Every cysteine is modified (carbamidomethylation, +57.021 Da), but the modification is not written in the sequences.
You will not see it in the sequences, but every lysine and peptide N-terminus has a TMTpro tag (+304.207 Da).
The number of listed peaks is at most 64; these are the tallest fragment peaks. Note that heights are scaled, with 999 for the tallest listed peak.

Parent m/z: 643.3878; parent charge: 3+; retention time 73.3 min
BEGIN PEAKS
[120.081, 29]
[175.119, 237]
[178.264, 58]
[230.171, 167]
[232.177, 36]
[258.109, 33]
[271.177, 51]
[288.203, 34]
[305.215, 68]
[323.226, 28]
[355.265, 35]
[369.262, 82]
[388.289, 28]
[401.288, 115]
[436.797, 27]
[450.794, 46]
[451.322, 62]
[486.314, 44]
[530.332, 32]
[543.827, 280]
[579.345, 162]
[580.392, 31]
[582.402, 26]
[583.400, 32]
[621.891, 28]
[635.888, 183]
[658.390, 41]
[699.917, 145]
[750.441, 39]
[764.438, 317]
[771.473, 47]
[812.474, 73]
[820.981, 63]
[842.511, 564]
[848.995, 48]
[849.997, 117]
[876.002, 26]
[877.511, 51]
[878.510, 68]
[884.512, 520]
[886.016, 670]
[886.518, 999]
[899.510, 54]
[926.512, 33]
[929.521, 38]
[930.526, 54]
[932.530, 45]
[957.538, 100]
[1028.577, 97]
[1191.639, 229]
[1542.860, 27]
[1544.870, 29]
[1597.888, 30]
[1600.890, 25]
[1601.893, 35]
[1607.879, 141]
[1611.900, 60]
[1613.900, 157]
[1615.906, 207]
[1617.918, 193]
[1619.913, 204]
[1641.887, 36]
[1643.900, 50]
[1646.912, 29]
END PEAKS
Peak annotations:
- 175.119: y(1)
- 258.109: internal-ADA
- 271.177: y(2)-NH3
- 288.203: y(2)
- 305.215: tag ion
- 369.262: b(1)++
- 401.288: y(3)
- 450.794: b(2)++
- 486.314: b(3)++
- 530.332: y(4)
- 543.827: b(4)++
- 579.345: b(5)++
- 635.888: b(6)++
- 658.390: y(5)
- 699.917: b(7)++
- 764.438: b(8)++
- 771.473: y(6)
- 812.474: b(9)-NH3++
- 820.981: b(9)++
- 842.511: y(7)
- 957.538: y(8)
- 1028.577: y(9)
- 1191.639: y(10)
Candidate: KYADALQEIIR (99%)
Elemental formula: C75[13C]14H148N18[15N]4O24
Error: +1.4 ppm
Taxon: Mus musculus
Observed mass: 1927.142 Da
Residues whose order the peaks leave open: none

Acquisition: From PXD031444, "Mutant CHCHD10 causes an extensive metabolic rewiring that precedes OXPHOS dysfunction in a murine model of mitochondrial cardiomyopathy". Material from Mus musculus was analysed. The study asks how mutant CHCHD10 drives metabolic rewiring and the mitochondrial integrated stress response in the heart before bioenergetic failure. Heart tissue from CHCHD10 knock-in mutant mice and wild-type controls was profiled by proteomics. Sample details: material: heart. For digestion, trypsin was used. The peptide ions were fragmented by HCD; the mass spectrometer was Orbitrap Fusion Lumos.